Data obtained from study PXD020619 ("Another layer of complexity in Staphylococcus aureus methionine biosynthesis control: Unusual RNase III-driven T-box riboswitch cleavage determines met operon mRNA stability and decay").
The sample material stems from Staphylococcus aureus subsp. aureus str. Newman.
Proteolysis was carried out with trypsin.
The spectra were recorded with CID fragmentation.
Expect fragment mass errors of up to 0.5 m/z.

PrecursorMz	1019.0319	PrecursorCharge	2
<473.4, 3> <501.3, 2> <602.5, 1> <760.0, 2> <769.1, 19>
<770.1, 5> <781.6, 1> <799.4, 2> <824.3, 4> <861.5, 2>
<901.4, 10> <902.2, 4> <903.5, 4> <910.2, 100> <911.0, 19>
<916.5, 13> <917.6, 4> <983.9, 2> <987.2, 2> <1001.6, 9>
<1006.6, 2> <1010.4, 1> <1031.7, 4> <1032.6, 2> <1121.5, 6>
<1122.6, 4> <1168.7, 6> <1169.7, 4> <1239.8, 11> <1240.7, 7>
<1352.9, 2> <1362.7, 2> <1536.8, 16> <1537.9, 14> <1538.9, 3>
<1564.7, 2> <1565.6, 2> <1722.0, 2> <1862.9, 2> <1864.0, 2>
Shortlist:
1. AFPGQPSIAHDSNIEGLKR: confident, 99%
PTMs: none; Molecular formula: C89H141N27O28; Calculated monoisotopic mass: 2036.0439 Da; Backbone bonds with an ion: 9 of 18; Protein: NADH-dependent flavin oxidoreductase (NWMN_0826, A0A0H3KBS1); Taxon: Staphylococcus aureus; Neutral mass: 2036.049 Da; Stretches of unproven order: P3-Q5, P6-I8, S12-E15, G16-K18
Explained peaks:
<473.4, 3>[?] <501.3, 2>[b5] <602.5, 1>[?] <760.0, 2>[?] <769.1, 19>[y14 2+]
<770.1, 5>[?] <781.6, 1>[?] <799.4, 2>[?] <824.3, 4>[?] <861.5, 2>[?]
<901.4, 10>[y17-H2O 2+ or y17-NH3 2+] <902.2, 4>[?] <903.5, 4>[?] <910.2, 100>[y17 2+] <911.0, 19>[?]
<916.5, 13>[y8] <917.6, 4>[y8 iso1] <983.9, 2>[y18 2+] <987.2, 2>[?] <1001.6, 9>[?]
<1006.6, 2>[b10] <1010.4, 1>[?] <1031.7, 4>[y9] <1032.6, 2>[y9 iso1] <1121.5, 6>[b11]
<1122.6, 4>[b11 iso1] <1168.7, 6>[y10] <1169.7, 4>[y10 iso1] <1239.8, 11>[y11] <1240.7, 7>[y11 iso1]
<1352.9, 2>[?] <1362.7, 2>[?] <1536.8, 16>[y14] <1537.9, 14>[y14 iso1] <1538.9, 3>[?]
<1564.7, 2>[b15] <1565.6, 2>[b15 iso1] <1722.0, 2>[?] <1862.9, 2>[b18] <1864.0, 2>[b18 iso1]